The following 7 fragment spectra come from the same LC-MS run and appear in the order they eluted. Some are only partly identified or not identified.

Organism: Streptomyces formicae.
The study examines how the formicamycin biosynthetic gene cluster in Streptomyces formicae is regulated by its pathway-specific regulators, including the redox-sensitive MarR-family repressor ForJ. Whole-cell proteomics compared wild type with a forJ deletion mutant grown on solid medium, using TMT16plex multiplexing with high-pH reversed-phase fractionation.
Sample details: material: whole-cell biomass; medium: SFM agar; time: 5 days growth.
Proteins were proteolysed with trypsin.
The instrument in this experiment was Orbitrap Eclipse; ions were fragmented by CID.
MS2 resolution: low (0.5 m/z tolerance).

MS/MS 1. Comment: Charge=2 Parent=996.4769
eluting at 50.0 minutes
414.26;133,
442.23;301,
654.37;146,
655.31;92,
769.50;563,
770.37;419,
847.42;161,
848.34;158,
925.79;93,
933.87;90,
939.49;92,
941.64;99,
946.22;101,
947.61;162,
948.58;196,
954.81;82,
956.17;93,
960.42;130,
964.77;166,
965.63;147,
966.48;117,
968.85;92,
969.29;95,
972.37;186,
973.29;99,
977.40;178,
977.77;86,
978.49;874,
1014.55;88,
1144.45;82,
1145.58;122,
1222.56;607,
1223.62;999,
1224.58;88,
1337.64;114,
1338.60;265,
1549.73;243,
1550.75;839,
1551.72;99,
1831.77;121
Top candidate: no confident match

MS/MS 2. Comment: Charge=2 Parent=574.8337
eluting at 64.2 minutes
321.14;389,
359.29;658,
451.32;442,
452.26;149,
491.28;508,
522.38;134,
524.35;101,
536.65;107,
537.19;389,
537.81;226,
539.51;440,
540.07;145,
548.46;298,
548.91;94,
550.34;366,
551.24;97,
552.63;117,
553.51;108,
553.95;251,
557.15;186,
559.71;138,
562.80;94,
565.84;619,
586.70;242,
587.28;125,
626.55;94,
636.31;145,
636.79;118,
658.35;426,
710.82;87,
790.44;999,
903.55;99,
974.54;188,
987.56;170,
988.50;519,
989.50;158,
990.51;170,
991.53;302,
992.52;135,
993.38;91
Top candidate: [+304.2071]-ADVEALAR
Conf.: 60%
Matched peaks:
321.14;389 ?,
359.29;658 y3,
451.32;442 ?,
452.26;149 ?,
491.28;508 b2,
522.38;134 ?,
524.35;101 ?,
536.65;107 ?,
537.19;389 ?,
537.81;226 ?,
539.51;440 ?,
540.07;145 ?,
548.46;298 ?,
548.91;94 ?,
550.34;366 ?,
551.24;97 ?,
552.63;117 ?,
553.51;108 ?,
553.95;251 ?,
557.15;186 ?,
559.71;138 ?,
562.80;94 ?,
565.84;619 parent-H2O^2,
586.70;242 ?,
587.28;125 ?,
626.55;94 ?,
636.31;145 ?,
636.79;118 ?,
658.35;426 y6,
710.82;87 ?,
790.44;999 b5,
903.55;99 b6,
974.54;188 b7,
987.56;170 ?,
988.50;519 ?,
989.50;158 ?,
990.51;170 ?,
991.53;302 ?,
992.52;135 ?,
993.38;91 ?

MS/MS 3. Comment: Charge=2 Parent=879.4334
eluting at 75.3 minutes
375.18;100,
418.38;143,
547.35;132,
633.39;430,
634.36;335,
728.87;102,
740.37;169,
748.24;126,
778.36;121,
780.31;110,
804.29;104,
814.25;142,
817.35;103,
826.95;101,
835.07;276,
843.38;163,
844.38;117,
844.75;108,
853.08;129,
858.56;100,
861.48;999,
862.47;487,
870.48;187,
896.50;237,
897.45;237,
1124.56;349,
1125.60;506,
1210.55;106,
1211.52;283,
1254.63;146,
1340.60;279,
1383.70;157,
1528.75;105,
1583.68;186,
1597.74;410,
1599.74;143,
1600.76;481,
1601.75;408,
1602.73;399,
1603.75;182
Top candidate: no reliable match

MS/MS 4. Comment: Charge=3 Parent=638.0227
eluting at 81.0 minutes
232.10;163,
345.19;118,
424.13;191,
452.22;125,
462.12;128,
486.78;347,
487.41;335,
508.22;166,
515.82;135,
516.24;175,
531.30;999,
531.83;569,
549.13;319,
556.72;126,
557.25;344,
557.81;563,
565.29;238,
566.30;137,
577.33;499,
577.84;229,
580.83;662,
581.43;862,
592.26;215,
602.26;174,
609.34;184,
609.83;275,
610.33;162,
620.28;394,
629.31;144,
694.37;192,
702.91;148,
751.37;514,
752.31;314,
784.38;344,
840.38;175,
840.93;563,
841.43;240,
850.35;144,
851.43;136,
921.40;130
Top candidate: no peptide assigned

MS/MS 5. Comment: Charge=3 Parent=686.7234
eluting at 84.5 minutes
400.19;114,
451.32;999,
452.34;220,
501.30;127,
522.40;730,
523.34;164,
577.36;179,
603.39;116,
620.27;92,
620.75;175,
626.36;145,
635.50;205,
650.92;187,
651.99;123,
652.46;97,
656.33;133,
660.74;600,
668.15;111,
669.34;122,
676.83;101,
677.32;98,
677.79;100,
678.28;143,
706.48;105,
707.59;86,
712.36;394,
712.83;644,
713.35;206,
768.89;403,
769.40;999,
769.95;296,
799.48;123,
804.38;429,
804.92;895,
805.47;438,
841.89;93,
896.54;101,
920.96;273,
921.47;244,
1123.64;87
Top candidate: no peptide assigned

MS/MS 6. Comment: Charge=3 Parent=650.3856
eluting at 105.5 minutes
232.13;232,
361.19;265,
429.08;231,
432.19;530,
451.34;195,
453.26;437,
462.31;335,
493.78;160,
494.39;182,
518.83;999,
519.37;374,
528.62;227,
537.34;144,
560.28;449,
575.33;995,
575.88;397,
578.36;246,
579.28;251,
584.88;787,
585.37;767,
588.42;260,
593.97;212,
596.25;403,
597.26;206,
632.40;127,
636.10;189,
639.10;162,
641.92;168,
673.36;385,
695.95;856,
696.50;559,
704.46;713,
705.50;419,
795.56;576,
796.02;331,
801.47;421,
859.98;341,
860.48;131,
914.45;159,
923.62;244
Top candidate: no reliable match

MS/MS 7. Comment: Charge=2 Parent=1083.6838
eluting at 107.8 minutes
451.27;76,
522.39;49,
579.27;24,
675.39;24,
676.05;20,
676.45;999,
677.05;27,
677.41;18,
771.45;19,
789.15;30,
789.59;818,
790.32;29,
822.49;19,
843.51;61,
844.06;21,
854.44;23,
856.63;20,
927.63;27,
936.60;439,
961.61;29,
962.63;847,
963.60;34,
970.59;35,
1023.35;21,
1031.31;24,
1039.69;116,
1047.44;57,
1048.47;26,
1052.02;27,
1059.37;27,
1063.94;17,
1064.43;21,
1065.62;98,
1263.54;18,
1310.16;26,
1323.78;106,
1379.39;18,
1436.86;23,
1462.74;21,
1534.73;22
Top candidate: no reliable match